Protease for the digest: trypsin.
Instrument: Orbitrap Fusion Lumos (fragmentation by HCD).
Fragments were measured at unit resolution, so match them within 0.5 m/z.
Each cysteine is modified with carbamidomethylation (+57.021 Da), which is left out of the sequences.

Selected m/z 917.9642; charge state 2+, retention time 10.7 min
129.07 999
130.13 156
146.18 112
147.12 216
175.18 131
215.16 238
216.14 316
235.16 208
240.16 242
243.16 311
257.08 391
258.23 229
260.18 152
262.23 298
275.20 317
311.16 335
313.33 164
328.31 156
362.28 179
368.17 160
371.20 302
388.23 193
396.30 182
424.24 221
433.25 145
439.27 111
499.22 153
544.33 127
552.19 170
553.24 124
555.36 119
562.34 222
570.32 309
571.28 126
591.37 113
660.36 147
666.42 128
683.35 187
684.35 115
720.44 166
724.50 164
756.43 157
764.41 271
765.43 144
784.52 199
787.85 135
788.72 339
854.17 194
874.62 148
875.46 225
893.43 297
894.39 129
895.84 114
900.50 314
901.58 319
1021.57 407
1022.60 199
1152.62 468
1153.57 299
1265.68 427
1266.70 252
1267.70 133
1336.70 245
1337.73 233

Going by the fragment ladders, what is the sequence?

In neutral form, the 2+ precursor at m/z 917.9642 has a mass of 1833.914 Da.

For the y series, read from the C-terminus and start from water plus a proton (19.018):
y1 147.12: +128.10 = K/Q
y2 275.20: +128.08 = K/Q
y3 362.28: +87.08 = S
y4 433.25: +70.97 = A
y5 562.34: +129.09 = E
y7 764.41: +202.07 = a mass that would fit A + M, or D + S, or T + T
y8 893.43: +129.02 = E
y9 1021.57: +128.14 = K/Q
y10 1152.62: +131.05 = M
y11 1265.68: +113.06 = L/I
y12 1336.70: +71.02 = A
Subtract the last y ion from the whole peptide (MH+): 498.22 = residues not identified by this step

b ladder, read from the N-terminal end, beginning with a proton (1.007):
b2 243.16: +242.15 = a mass that would fit E + L/I, or K/Q + N
b3 371.20: +128.04 = K/Q
b4 499.22: +128.02 = K/Q
b5 570.32: +71.10 = A
b6 683.35: +113.03 = L/I

That gives [242.15](K/Q)(K/Q)ALM(K/Q)E[202.07]EAS(K/Q)(K/Q); these steps do not settle the rest. L stands for leucine or isoleucine, which have the same mass.

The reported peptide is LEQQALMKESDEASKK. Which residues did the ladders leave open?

Gap 242.15 -> LE (242.127)
Gap 202.07 -> SD (202.059)
The whole peptide comes to 1833.914 Da, against 1833.914 measured.

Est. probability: 0.99
What each peak is: {"y1-H2O": 129.07, "y1": 147.12, "a2": 215.16, "b2": 243.16, "y2": 275.20, "y3": 362.28, "b3": 371.20, "y4": 433.25, "b4": 499.22, "y5-H2O": 544.33, "y5": 562.34, "b5": 570.32, "b5 isotope": 571.28, "y6-NH3": 660.36, "b6-NH3": 666.42, "b6": 683.35, "y7": 764.41, "y7 isotope": 765.43, "y8-H2O": 875.46, "y8": 893.43, "y8 isotope": 894.39, "y9": 1021.57, "y9 isotope": 1022.60, "y10": 1152.62, "y10 isotope": 1153.57, "y11": 1265.68, "y11 isotope": 1266.70, "y12": 1336.70, "y12 isotope": 1337.73}